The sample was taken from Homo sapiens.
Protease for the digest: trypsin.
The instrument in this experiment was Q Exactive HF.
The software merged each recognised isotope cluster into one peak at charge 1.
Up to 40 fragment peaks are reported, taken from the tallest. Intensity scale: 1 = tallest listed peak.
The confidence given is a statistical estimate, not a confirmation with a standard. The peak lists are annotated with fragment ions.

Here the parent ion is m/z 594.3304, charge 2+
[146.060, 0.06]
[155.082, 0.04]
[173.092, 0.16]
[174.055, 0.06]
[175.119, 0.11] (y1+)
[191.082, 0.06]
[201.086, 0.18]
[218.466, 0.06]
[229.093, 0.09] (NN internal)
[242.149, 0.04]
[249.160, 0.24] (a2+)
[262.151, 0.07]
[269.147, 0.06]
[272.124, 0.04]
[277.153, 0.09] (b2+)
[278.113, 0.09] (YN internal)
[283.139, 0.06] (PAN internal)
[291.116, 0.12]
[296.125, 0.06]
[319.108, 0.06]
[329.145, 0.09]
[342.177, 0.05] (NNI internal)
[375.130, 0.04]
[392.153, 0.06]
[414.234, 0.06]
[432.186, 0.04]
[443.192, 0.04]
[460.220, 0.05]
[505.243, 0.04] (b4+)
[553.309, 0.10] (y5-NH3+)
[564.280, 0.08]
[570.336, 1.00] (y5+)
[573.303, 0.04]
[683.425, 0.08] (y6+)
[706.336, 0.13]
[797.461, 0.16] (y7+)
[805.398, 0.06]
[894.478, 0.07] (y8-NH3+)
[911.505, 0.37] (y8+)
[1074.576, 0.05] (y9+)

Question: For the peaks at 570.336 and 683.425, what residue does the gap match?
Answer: The match is leucine or isoleucine (L/I): gap 113.089, residue mass 113.084.

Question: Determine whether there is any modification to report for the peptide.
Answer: No, nothing to report.

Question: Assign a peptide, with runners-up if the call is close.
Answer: IYNNIPANLR
Probability correct: 99%